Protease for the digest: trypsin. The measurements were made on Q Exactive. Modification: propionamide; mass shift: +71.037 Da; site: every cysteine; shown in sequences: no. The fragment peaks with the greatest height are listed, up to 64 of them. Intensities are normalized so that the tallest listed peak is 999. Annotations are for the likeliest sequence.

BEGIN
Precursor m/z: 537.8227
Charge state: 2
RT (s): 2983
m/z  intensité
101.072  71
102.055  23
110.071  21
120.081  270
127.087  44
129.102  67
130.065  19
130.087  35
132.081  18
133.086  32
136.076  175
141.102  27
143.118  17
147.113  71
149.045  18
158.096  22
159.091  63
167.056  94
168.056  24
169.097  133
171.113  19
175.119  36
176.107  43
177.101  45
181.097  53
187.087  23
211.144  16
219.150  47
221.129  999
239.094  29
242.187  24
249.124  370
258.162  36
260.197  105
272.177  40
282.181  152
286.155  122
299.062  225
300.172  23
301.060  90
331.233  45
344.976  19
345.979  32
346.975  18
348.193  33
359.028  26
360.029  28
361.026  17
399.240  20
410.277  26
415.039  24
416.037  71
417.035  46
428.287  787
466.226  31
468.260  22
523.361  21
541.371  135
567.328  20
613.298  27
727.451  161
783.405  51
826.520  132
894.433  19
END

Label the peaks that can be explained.
147.113 -> y1; 260.197 -> y2; 331.233 -> y3; 428.287 -> y4; 541.371 -> y5; 727.451 -> y6; 826.520 -> y7; 249.124 -> b2; 348.193 -> b3; 129.102 -> y1-H2O; 130.087 -> y1-NH3; 242.187 -> y2-H2O; 410.277 -> y4-H2O; 221.129 -> a2; 141.102 -> internal-PA-CO; 169.097 -> internal-PA; 211.144 -> internal-IP; 258.162 -> internal-VW-CO; 272.177 -> internal-WI-CO; 282.181 -> internal-IPA; 286.155 -> internal-VW; 300.172 -> internal-WI; 399.240 -> internal-VWI; 468.260 -> internal-WIPA; 120.081 -> imm. F; 159.091 -> imm. W

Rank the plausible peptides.
TFVWIPALK
Chance of being right: 0.99
Alternatives: nothing close

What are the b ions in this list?
b2 and b3.

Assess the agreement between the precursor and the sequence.
Theory gives m/z 537.8210; the error is then +3.2 ppm.

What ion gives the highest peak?
Peak m/z 221.129 -> a2: the first 2 residues (TF), charge 1+, minus CO.

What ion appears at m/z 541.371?
m/z 541.371 is due to y5, that is, the last 5 residues (IPALK), charge 1+.